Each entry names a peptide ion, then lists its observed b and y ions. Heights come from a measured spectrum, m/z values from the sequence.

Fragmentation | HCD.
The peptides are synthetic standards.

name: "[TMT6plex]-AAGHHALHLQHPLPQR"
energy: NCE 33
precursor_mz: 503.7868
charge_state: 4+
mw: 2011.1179
x: [610.367, 633.357, 400.230, 566.325, 512.786, 482.941, 569.328, 387.714, 655.378, 352.195, 619.859, 305.687, 563.317, 701.886, 374.217, 468.260, 175.119, 429.266, 747.426, 444.256, 422.574, 703.384, 723.907, 887.505, 500.611, 774.421, 875.485, 494.788]
height: [1000, 787, 629, 461, 337, 303, 303, 292, 292, 270, 247, 202, 191, 180, 169, 169, 146, 135, 101, 90, 67, 67, 67, 67, 56, 56, 56, 45]
label: ["y5", "b10 2+", "y3", "b4", "b8 2+", "y12 3+", "b9 2+", "b6 2+", "y11 2+", "b5 2+", "y10 2+", "y5 2+", "y9 2+", "b11 2+", "y6 2+", "b11 3+", "y1", "b3", "y6", "b7 2+", "b10 3+", "b5", "y12 2+", "b7", "b12 3+", "b6", "y7", "y8 2+"]

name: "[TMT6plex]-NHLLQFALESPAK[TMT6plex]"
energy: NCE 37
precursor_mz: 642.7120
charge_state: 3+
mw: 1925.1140
x: [418.253, 544.366, 491.787, 631.398, 481.272, 297.682, 527.306, 707.440, 376.276, 594.356, 354.224, 272.686, 447.313, 760.440, 835.499, 873.524, 241.140, 344.213, 944.561, 1053.604, 316.202, 982.567, 1091.630, 583.848]
height: [1000, 590, 440, 350, 330, 270, 260, 250, 230, 230, 220, 180, 180, 170, 110, 80, 60, 40, 40, 40, 30, 30, 20, 10]
label: ["b5 2+", "y3", "b6 2+", "y4", "b2", "b3 2+", "b7 2+", "b4", "y1", "b3", "b4 2+", "y3 2+", "y2", "y5", "b5", "y6", "b2 2+", "b1", "y7", "b7", "y4 2+", "b6", "y8", "b8 2+"]

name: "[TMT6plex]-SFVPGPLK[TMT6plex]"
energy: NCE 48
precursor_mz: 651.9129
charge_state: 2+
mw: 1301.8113
x: [317.202, 464.271, 376.276, 740.487, 563.339, 643.434, 586.413, 489.360, 717.413]
height: [1000, 650, 370, 180, 150, 140, 130, 50, 20]
label: ["b1", "b2", "y1", "y5", "b3", "y4", "y3", "y2", "b5"]

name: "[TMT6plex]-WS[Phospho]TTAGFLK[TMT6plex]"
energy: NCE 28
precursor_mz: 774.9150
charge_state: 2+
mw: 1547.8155
x: [966.582, 376.276, 693.450, 416.250, 764.487, 489.360, 865.534, 583.248, 636.428, 1133.581, 1173.554, 1060.470, 785.343, 856.380, 684.296, 913.402]
height: [1000, 940, 860, 850, 650, 500, 420, 360, 190, 160, 160, 130, 120, 110, 80, 80]
label: ["y7", "y1", "y4", "b1", "y5", "y2", "y6", "b2", "y3", "y8", "b8", "b7", "b4", "b5", "b3", "b6"]

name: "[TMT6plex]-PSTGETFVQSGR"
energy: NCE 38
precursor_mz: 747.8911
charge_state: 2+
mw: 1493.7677
x: [949.483, 802.414, 175.119, 701.367, 794.416, 1048.551, 414.255, 980.480, 1168.559, 319.172, 515.303, 447.231, 1081.527, 232.140, 693.368, 1176.610, 546.299, 572.324, 923.458, 327.223, 1263.642]
height: [1000, 890, 810, 660, 580, 510, 470, 360, 330, 310, 290, 280, 270, 240, 230, 200, 190, 190, 90, 60, 50]
label: ["b7", "b6", "y1", "b5", "y7", "b8", "b2", "y9", "y11", "y3", "b3", "y4", "y10", "y2", "y6", "b9", "y5", "b4", "y8", "b1", "b10"]

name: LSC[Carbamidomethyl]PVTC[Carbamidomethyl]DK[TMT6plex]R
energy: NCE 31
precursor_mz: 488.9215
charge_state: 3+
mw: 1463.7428
x: [552.805, 632.821, 676.337, 266.692, 454.745, 504.279, 532.377, 201.123, 175.119, 404.221, 908.482, 1104.603]
height: [1000, 340, 320, 190, 100, 100, 70, 60, 50, 20, 10, 10]
label: ["y7 2+", "y8 2+", "y9 2+", "y2 2+", "y5 2+", "y6 2+", "y2", "b2", "y1", "y4 2+", "y5", "y7"]

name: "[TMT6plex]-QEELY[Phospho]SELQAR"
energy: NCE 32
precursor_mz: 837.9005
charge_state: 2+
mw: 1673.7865
x: [175.119, 358.229, 1188.530, 616.314, 246.156, 729.398, 374.215, 1059.487, 1301.586, 972.428, 1317.572, 1500.682, 1429.645, 946.403, 703.373]
height: [1000, 960, 680, 670, 490, 430, 420, 380, 260, 250, 230, 220, 210, 200, 170]
label: ["y1", "b1", "y9", "b3", "y2", "b4", "y3", "y8", "b8", "b5", "y10", "b10", "b9", "y7", "y6"]

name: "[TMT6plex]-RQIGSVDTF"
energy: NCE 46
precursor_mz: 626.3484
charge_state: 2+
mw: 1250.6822
x: [493.285, 166.086, 386.237, 771.467, 386.271, 684.435, 985.563, 342.721, 267.134, 514.330, 435.772, 870.536, 627.414]
height: [1000, 876, 395, 395, 296, 271, 271, 247, 222, 148, 123, 74, 62]
label: ["b7 2+", "y1", "b5 2+", "b5", "b1", "b4", "b7", "b4 2+", "y2", "b2", "b6 2+", "b6", "b3"]

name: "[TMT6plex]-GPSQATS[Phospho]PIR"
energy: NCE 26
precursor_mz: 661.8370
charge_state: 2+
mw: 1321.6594
x: [385.256, 175.119, 287.192, 670.372, 599.335, 771.420, 1148.555, 288.203, 471.276, 552.254, 724.339, 1036.482]
height: [1000, 320, 110, 100, 80, 50, 50, 20, 20, 20, 20, 20]
label: ["y3", "y1", "b1", "b5", "b4", "b6", "b9", "y2", "b3", "y4", "y6", "y9"]

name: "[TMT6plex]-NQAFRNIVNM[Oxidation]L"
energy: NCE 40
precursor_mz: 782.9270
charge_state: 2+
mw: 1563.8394
x: [643.862, 543.309, 480.764, 344.213, 472.272, 586.841, 537.306, 690.377, 423.743, 960.521, 846.478, 1073.605, 1172.674, 279.137]
height: [1000, 859, 826, 609, 587, 565, 554, 543, 511, 120, 109, 98, 98, 76]
label: ["b9 2+", "b3", "b6 2+", "b1", "b2", "b8 2+", "b7 2+", "b4", "b5 2+", "b6", "b5", "b7", "b8", "y2"]

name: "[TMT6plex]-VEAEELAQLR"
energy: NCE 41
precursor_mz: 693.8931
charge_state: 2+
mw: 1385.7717
x: [787.404, 175.119, 658.361, 458.281, 900.488, 329.239, 529.318, 600.383, 929.505, 1058.548, 729.425, 971.525, 288.203, 416.262, 487.299, 858.468, 1099.583]
height: [1000, 730, 540, 360, 350, 340, 260, 240, 220, 180, 170, 170, 110, 100, 100, 70, 40]
label: ["b5", "y1", "b4", "b2", "b6", "b1", "b3", "y5", "y8", "y9", "y6", "b7", "y2", "y3", "y4", "y7", "b8"]

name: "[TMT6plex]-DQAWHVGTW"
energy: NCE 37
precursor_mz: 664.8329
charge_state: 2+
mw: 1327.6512
x: [730.372, 544.293, 434.219, 473.256, 867.431, 205.097, 345.197, 306.145, 512.264, 483.753, 599.294, 562.788, 966.500]
height: [1000, 750, 370, 180, 130, 90, 90, 60, 60, 40, 30, 10, 10]
label: ["b4", "b3", "b5 2+", "b2", "b5", "y1", "b1", "y2", "b7 2+", "b6 2+", "y5", "b8 2+", "b6"]